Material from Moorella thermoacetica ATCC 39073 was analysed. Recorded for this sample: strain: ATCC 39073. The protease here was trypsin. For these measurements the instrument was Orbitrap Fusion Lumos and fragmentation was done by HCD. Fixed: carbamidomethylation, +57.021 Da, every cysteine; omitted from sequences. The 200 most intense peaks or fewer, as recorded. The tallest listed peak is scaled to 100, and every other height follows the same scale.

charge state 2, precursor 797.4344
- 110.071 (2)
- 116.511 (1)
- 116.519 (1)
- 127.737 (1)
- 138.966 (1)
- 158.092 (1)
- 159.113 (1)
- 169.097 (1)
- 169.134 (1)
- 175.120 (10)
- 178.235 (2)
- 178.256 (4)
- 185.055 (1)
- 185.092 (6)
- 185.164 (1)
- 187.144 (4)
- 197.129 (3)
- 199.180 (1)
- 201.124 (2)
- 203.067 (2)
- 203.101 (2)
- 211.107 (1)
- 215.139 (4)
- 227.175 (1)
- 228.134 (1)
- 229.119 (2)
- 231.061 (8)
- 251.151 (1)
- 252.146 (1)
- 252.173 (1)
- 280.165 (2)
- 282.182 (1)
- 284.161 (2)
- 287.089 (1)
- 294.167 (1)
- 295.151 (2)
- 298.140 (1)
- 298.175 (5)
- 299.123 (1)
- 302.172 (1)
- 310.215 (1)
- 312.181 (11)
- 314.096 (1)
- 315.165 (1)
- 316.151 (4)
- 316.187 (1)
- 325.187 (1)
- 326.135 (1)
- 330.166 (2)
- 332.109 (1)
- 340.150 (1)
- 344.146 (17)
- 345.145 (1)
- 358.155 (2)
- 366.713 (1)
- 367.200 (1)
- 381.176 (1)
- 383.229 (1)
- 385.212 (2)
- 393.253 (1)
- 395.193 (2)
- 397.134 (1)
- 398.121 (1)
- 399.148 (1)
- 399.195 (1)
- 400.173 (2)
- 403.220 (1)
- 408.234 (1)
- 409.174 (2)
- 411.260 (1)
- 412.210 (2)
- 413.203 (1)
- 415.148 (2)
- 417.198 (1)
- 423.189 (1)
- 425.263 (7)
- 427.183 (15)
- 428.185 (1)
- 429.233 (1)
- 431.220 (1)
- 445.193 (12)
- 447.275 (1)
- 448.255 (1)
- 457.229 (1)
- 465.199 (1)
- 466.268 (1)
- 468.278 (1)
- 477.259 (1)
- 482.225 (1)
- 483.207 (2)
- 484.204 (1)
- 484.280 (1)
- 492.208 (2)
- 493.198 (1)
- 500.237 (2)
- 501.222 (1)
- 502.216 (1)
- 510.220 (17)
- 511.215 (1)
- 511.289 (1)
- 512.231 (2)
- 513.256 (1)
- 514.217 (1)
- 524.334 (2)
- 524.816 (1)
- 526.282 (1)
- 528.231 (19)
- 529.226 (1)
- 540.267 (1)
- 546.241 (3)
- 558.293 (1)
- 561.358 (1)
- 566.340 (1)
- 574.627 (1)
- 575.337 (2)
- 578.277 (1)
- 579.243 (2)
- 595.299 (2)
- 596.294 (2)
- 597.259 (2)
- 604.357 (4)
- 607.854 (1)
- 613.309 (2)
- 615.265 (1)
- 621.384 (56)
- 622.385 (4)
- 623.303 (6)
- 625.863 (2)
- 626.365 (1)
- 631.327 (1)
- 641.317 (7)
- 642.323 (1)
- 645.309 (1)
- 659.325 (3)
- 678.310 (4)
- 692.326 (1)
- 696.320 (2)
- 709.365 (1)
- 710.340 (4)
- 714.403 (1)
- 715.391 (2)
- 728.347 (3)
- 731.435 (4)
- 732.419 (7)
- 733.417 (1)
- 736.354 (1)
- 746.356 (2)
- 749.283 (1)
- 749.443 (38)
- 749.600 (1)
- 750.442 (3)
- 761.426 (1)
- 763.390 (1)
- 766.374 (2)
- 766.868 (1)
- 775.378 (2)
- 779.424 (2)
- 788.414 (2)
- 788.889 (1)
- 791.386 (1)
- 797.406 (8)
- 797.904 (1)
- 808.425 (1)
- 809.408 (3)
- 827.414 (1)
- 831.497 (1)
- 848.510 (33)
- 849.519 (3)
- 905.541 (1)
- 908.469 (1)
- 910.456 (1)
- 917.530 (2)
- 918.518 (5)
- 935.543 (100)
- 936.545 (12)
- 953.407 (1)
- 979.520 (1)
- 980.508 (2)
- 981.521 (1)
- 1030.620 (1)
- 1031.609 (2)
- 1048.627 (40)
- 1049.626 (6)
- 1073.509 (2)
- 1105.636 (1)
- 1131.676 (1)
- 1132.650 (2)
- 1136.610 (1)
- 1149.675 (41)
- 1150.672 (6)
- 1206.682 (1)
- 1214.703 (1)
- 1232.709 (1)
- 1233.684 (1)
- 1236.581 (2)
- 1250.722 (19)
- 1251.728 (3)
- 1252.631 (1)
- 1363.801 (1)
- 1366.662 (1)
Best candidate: DDLTTLSVQPVIHR
Confidence in the match: 99%
Chemical formula: C69H116N20O23
Theoretical neutral mass: 1592.8522 Da
Mass error: +1.3 ppm
Explained intensity: 77%
Bonds covered: 12 of 13
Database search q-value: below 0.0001
Measured neutral mass: 1592.854 Da
Interpreted peaks: 110.071 (immonium H), 158.092 (y1-17), 169.134 (internal PV-28), 175.120 (y1), 185.092 (internal TT-18), 187.144 (internal LT-28), 197.129 (internal PV), 201.124 (internal LS), 203.067 (a2), 203.101 (internal TT), 215.139 (internal LT), 228.134 (internal VQ), 229.119 (internal DL), 231.061 (b2), 251.151 (internal IH), 284.161 (internal TLS-18), 294.167 (y2-18), 295.151 (y2-17), 298.175 (internal LTT-18), 302.172 (internal TLS), 310.215 (internal PVI), 312.181 (y2), 315.165 (internal SVQ), 316.151 (a3), 316.187 (internal LTT), 325.187 (internal VQP), 326.135 (b3-18), 330.166 (internal DLT), 344.146 (b3), 345.145 (b3+i), 403.220 (internal TTLS), 408.234 (y3-17), 417.198 (a4), 425.263 (y3), 427.183 (b4-18), 428.185 (b4-18+i), 445.193 (b4), 447.275 (internal PVIH), 468.278 (y8(2+)), 524.334 (y4), 524.816 (y9(2+)), 528.231 (b5-18), 546.241 (b5), 566.340 (y10-18(2+)), 575.337 (y10(2+)), 604.357 (y5-17), 621.384 (y5), 622.385 (y5+i), 625.863 (y11(2+)), 626.365 (y11(2+)+i), 631.327 (a6), 641.317 (b6-18), 642.323 (b6-18+i), 659.325 (b6), 728.347 (b7-18), 732.419 (y6-17), 733.417 (y6-17+i), 746.356 (b7), 749.443 (y6), 750.442 (y6+i), 827.414 (b8-18), 848.510 (y7), 849.519 (y7+i), 917.530 (y8-18), 918.518 (y8-17), 935.543 (y8), 936.545 (y8+i), 1030.620 (y9-18), 1031.609 (y9-17), 1048.627 (y9), 1049.626 (y9+i), 1132.650 (y10-17), 1149.675 (y10), 1150.672 (y10+i), 1232.709 (y11-18), 1250.722 (y11), 1251.728 (y11+i), 1363.801 (y12)